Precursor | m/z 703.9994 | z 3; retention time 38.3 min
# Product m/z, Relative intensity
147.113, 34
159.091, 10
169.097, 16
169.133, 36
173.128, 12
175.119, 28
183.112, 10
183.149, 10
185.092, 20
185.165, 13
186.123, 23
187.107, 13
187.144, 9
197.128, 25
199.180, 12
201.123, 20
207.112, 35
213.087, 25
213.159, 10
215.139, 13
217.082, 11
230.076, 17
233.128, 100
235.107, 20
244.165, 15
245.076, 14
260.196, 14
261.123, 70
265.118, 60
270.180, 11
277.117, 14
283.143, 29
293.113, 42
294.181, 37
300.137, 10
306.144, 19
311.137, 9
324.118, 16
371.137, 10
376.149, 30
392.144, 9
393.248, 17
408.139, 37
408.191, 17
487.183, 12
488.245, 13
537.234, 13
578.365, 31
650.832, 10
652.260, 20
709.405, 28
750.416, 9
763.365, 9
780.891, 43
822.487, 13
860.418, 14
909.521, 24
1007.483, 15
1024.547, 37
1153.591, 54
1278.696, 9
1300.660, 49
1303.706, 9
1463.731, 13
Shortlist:
* AAYEDPYFEDSLMK(cam)VFK, probability 90%
Chemical formula: C98H140N20O30S; Calculated mass: 2108.9765 Da; Mass error: -0.1 ppm; Backbone bonds with an ion: 13 of 16; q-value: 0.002; Species: Acetivibrio thermocellus; Residues the ladder does not order: A1-Y3, E4-D5
Ions assigned: y1 (147.113), y2 (294.181), y3 (393.248), y3++ (197.128), y4 (578.365), y5 (709.405), y6 (822.487), y7 (909.521), y8 (1024.547), y9 (1153.591), y10 (1300.660), y10++ (650.832), y11 (1463.731), y12++ (780.891), b3 (306.144), int. DPY (376.149), int. FED (392.144), int. YED (408.139), int. PYF (408.191), int. PYFE (537.234), int. PYFED (652.260)

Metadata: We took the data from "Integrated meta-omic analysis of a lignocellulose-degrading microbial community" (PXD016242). Sample conditions: organism: SEM1b microbial consortium (Ruminiclostridium thermocellum, Coprothermobacter proteolyticus, Methanothermobacter thermautotrophicus and others); material: cells from culture; medium: spruce cellulose medium; time: 18 h. Digestion: trypsin. Data were collected with HCD fragmentation on Q Exactive.